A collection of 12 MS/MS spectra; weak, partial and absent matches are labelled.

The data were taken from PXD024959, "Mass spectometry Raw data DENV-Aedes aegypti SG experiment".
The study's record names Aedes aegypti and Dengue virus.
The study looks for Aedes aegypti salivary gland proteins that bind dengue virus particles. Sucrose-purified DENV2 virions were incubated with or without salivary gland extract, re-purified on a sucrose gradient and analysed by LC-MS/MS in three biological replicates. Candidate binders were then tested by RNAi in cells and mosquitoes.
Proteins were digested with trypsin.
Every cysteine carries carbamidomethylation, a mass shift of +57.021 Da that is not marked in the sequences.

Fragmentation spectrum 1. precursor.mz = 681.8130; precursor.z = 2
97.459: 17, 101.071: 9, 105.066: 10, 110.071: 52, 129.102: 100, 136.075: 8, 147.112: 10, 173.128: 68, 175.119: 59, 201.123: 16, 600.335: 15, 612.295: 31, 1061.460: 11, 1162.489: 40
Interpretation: SITGNYDHYHR (90%)
Peak annotations: 110.071 (Imm-H); 136.075 (Imm-Y); 173.128 (a2); 175.119 (y1); 201.123 (b2); 612.295 (y4); 1061.460 (y8); 1162.489 (y9)

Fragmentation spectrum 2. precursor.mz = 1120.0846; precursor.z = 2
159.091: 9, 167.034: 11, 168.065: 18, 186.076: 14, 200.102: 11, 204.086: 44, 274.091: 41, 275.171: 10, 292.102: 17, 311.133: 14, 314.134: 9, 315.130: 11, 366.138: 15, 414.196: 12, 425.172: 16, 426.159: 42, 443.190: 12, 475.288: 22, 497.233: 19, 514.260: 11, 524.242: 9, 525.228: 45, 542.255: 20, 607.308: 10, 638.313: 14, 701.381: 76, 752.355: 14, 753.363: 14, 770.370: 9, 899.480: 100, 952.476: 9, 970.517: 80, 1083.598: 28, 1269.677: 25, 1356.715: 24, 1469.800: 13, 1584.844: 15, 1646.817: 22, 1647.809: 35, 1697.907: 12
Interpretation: QAQDVIDLSWLAPTPESIQK (99%)
Peak annotations: 159.091 (Imm-W); 200.102 (b2); 275.171 (y2); 311.133 (b3-NH3); 314.134 (int. PES); 315.130 (int. AQD); 414.196 (int. AQDV); 425.172 (b4-H2O); 426.159 (b4-NH3); 443.190 (b4); 475.288 (y4); 514.260 (a5); 524.242 (b5-H2O); 525.228 (b5-NH3); 542.255 (b5); 638.313 (b6-NH3); 701.381 (y6); 752.355 (b7-H2O); 770.370 (b7); 899.480 (y8); 952.476 (b9-H2O); 970.517 (y9); 1083.598 (y10); 1269.677 (y11); 1356.715 (y12); 1469.800 (y13); 1584.844 (y14); 1697.907 (y15)

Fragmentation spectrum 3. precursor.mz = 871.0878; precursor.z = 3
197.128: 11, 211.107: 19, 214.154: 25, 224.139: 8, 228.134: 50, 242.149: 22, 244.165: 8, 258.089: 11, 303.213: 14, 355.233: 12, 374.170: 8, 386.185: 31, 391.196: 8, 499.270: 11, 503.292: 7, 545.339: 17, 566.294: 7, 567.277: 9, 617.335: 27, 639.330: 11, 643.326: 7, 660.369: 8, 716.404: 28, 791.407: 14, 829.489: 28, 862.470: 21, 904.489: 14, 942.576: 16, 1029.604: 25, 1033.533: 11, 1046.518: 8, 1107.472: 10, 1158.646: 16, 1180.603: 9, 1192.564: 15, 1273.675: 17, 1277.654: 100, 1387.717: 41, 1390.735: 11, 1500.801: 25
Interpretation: VQYEGDGSPCKIPFEIMDLEKR (99%)
Peak annotations: 211.107 (b2-NH3); 228.134 (b2); 258.089 (int. PC); 303.213 (y2); 374.170 (b3-NH3); 386.185 (int. PCK); 391.196 (b3); 499.270 (int. PCKI); 545.339 (y4); 639.330 (y10^2+); 660.369 (y5); 791.407 (y6); 904.489 (y7); 1033.533 (y8); 1046.518 (y18^2+); 1180.603 (y9); 1192.564 (y20^2+); 1277.654 (y10); 1390.735 (y11)

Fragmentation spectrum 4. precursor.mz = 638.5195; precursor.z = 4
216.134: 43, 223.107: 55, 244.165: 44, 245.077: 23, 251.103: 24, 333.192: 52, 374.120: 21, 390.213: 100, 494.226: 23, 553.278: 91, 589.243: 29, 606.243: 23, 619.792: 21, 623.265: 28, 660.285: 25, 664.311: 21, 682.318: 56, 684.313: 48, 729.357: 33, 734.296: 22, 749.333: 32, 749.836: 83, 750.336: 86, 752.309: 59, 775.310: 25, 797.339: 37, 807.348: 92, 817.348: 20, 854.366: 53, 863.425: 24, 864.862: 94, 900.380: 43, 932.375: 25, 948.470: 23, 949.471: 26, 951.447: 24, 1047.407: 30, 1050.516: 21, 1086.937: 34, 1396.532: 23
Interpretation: YSKDEEADDMERDLGDEYGWK (99%)
Peak annotations: 216.134 (int. SK); 223.107 (a2); 245.077 (int. DE); 251.103 (b2); 333.192 (y2); 374.120 (int. DEE); 390.213 (y3); 494.226 (b4); 553.278 (y4); 606.243 (b5-NH3); 619.792 (y10^2+); 623.265 (b5); 664.311 (y5-H2O); 682.318 (y5); 684.313 (y11^2+); 734.296 (b6-H2O); 749.836 (y12^2+); 750.336 (y12^2+ M+1); 752.309 (b6); 797.339 (y6); 807.348 (y13^2+); 854.366 (y7); 864.862 (y14^2+); 900.380 (y15^2+); 1086.937 (y18^2+)

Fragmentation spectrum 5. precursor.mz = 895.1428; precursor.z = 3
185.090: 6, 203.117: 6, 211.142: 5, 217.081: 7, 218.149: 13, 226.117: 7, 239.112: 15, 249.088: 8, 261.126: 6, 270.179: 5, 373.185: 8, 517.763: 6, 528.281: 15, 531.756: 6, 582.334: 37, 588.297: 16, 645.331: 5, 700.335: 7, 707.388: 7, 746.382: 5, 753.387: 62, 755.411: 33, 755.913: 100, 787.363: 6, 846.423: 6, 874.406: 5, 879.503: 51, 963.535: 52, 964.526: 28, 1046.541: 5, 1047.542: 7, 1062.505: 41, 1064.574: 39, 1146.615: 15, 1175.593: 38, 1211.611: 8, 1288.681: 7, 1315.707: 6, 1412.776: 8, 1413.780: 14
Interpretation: SELGGKFEDVILALM(ox)TPLPQFYAK (90%)
Species: Aedes aegypti
Peak annotations: 211.142 (int. PL); 217.081 (b2); 218.149 (y2); 226.117 (int. PQ); 249.088 (int. M(ox)T); 261.126 (int. LM(ox)); 373.185 (int. PQF); 528.281 (y4); 531.756 (b10^2+); 588.297 (b11^2+); 746.382 (int. PLPQFY); 753.387 (y6); 963.535 (y8); 1047.542 (y9-NH3); 1062.505 (b10); 1064.574 (y9); 1175.593 (b11); 1211.611 (y10); 1288.681 (b12)

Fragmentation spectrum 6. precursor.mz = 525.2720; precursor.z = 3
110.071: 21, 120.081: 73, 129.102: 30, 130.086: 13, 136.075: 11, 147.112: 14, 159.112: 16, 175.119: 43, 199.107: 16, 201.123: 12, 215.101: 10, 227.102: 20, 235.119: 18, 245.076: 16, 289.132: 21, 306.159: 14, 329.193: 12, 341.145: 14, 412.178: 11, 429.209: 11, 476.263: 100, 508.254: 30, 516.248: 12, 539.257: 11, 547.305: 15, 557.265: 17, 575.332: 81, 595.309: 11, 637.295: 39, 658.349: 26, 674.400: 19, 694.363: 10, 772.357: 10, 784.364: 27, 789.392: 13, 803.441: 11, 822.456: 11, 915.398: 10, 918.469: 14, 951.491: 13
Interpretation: QTQAQVDEVVGIMR (99%)
Peak annotations: 175.119 (y1); 215.101 (int. VD); 245.076 (int. DE); 289.132 (y2-NH3); 306.159 (y2); 329.193 (y6-NH3^2+); 341.145 (b3-NH3); 412.178 (b4-NH3); 429.209 (b4); 476.263 (y4); 539.257 (b5-H2O); 557.265 (b5); 575.332 (y5); 674.400 (y6); 803.441 (y7); 918.469 (y8)

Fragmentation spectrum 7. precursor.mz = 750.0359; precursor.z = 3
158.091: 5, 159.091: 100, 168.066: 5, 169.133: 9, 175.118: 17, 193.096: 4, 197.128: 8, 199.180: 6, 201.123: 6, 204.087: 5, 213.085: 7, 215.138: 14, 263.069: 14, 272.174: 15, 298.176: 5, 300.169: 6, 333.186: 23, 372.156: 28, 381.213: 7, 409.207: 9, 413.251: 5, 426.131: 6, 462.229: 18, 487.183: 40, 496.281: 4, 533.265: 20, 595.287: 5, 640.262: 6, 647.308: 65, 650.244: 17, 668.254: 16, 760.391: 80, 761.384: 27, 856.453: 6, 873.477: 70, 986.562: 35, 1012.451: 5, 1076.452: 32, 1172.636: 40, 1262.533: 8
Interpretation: EIM(ox)DYPDPVWLLLNAEGTR (99%)
Peak annotations: 158.091 (y1-NH3); 159.091 (Imm-W); 169.133 (int. PV-CO); 175.118 (y1); 197.128 (int. PV); 213.085 (int. PD); 215.138 (a2); 263.069 (int. M(ox)D); 272.174 (int. WL-CO); 300.169 (int. WL); 333.186 (y3); 372.156 (b3-H2O); 409.207 (int. PDPV); 413.251 (int. WLL); 426.131 (int. M(ox)DY); 462.229 (y4); 487.183 (b4-H2O); 533.265 (y5); 595.287 (int. PDPVW); 640.262 (a5); 647.308 (y6); 650.244 (b5-H2O); 668.254 (b5); 760.391 (y7); 856.453 (y8-NH3); 873.477 (y8); 986.562 (y9); 1012.451 (b9-CH4SO); 1076.452 (b9); 1172.636 (y10); 1262.533 (b10)

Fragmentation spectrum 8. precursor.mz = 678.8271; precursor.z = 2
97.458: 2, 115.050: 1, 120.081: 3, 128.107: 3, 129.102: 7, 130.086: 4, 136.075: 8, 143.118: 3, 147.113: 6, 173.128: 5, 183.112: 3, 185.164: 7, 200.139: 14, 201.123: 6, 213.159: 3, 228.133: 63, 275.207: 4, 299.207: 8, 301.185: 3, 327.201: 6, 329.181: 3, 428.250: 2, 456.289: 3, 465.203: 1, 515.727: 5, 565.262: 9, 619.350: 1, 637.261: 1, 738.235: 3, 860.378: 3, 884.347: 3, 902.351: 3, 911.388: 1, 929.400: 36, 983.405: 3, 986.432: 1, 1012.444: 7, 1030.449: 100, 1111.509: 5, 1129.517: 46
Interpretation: GGIVTCAMFICK (90%)
Species: Dengue virus
Peak annotations: 115.050 (b2); 120.081 (Imm-F); 129.102 (y1-H2O); 130.086 (y1-NH3); 147.113 (y1); 173.128 (int. VT-CO); 183.112 (int. VT-H2O); 185.164 (int. IV-CO); 200.139 (a3); 201.123 (int. VT); 213.159 (int. IV); 228.133 (b3); 299.207 (a4); 327.201 (b4); 428.250 (b5); 465.203 (y7^2+); 515.727 (y8^2+); 565.262 (y9^2+); 929.400 (y7); 1012.444 (y8-H2O); 1030.449 (y8); 1111.509 (y9-H2O); 1129.517 (y9)

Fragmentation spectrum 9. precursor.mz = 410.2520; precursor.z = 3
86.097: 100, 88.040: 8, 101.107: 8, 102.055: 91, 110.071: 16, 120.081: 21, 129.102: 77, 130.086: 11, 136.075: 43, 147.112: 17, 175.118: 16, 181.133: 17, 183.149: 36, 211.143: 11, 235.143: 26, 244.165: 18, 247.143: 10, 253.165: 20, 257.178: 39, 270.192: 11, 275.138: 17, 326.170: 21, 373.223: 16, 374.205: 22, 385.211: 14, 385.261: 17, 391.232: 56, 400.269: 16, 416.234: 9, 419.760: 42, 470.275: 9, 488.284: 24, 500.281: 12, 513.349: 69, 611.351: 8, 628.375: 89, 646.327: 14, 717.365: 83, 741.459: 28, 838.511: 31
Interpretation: KYVPLDLRPK (99%)
Species: Aedes aegypti
Peak annotations: 86.097 (Imm-L/I); 88.040 (Imm-D); 101.107 (a1); 129.102 (y1-H2O); 130.086 (y1-NH3); 136.075 (Imm-Y); 147.112 (y1); 183.149 (int. PL-CO); 211.143 (int. PL); 244.165 (y2); 257.178 (y4^2+); 270.192 (int. LR); 275.138 (b2-NH3); 326.170 (int. PLD); 373.223 (b3-H2O); 374.205 (b3-NH3); 391.232 (b3); 400.269 (y3); 419.760 (y7^2+); 470.275 (b4-H2O); 488.284 (b4); 513.349 (y4); 611.351 (y5-NH3); 628.375 (y5); 741.459 (y6); 838.511 (y7)

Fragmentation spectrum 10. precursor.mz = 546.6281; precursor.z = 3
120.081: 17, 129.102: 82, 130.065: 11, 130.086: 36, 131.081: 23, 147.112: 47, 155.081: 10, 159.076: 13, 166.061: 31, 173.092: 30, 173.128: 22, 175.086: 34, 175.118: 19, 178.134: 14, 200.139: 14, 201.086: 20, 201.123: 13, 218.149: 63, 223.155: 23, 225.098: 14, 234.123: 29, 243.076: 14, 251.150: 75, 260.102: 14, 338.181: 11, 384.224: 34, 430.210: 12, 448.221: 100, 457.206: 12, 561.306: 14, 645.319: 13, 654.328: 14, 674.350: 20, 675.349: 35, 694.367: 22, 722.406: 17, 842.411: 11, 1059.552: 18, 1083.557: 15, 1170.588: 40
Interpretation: LHSLQTQRPPFDAK (90%)
Peak annotations: 120.081 (Imm-F); 129.102 (y1-H2O); 130.086 (y1-NH3); 147.112 (y1); 200.139 (y2-H2O); 201.123 (y2-NH3); 218.149 (y2); 223.155 (a2); 251.150 (b2); 338.181 (b3); 457.206 (int. PPFD); 674.350 (y6); 694.367 (y12^2+); 1059.552 (y9); 1170.588 (y10-NH3)

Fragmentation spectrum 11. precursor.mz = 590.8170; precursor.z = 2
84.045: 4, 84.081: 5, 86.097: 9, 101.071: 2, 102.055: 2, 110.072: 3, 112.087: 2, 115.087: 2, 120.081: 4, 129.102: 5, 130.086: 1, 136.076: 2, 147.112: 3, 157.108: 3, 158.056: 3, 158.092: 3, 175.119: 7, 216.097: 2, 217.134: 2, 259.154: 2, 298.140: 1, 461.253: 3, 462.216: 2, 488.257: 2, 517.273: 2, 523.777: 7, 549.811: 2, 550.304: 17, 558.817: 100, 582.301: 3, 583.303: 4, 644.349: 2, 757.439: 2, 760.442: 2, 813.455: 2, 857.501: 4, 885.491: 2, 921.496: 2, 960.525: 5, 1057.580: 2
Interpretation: RFSLGM(ox)LQGR (60%); alternatively another sequence or form (40%)
Peak annotations: 84.045 (Imm-Q-NH3); 86.097 (Imm-L/I); 101.071 (Imm-Q); 112.087 (Imm-R-NH3); 120.081 (Imm-F); 157.108 (y1-H2O); 158.092 (y1-NH3); 175.119 (y1); 558.817 (prec-CH4SO^2+); 582.301 (prec-NH3^2+); 644.349 (b6-CH4SO); 757.439 (b7-CH4SO); 813.455 (y8-CH4SO); 885.491 (b8-CH4SO); 960.525 (y9-CH4SO)

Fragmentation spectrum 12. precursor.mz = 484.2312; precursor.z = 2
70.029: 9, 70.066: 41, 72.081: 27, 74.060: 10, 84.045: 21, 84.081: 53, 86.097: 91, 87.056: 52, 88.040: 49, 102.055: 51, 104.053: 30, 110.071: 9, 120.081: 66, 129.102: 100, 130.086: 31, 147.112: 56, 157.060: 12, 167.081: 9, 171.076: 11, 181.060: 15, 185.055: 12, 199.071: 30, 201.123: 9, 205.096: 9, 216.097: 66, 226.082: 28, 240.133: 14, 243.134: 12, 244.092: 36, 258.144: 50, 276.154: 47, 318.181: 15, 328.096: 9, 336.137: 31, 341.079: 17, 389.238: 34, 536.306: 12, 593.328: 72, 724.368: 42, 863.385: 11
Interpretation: NEMGFLEK (99%)
Peak annotations: 84.045 (Imm-E-H2O); 84.081 (Imm-K-NH3); 86.097 (Imm-L/I); 87.056 (a1); 102.055 (Imm-E); 104.053 (Imm-M); 120.081 (Imm-F); 129.102 (y1-H2O); 130.086 (y1-NH3); 147.112 (y1); 205.096 (int. GF); 216.097 (a2); 226.082 (b2-H2O); 243.134 (int. LE); 244.092 (b2); 258.144 (y2-H2O); 276.154 (y2); 318.181 (int. GFL); 336.137 (int. MGF); 389.238 (y3); 536.306 (y4); 593.328 (y5); 724.368 (y6)